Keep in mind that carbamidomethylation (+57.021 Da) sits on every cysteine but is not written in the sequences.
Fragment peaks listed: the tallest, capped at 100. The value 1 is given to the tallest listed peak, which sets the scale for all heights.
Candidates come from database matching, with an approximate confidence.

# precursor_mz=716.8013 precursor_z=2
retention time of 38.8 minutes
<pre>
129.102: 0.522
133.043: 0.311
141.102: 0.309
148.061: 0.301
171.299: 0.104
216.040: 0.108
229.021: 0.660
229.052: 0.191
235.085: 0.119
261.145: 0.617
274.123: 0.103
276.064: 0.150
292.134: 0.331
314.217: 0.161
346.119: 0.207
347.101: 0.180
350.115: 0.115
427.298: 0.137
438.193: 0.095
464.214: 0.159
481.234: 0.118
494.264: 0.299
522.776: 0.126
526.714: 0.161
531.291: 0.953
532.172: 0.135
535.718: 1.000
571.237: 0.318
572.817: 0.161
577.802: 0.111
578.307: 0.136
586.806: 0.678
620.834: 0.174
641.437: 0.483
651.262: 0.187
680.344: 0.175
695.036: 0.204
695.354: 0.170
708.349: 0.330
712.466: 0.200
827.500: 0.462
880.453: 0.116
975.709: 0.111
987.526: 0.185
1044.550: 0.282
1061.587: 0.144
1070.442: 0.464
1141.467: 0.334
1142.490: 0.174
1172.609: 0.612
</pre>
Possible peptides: no reliable match

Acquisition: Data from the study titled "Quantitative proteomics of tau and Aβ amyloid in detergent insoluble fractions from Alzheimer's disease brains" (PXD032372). Origin (species): Homo sapiens. Sample details: material: frontal cortex; clinical group: Alzheimer's disease. The proteins had been digested by Lys-N. The mass spectrometer used was Orbitrap Eclipse, with HCD as the fragmentation method.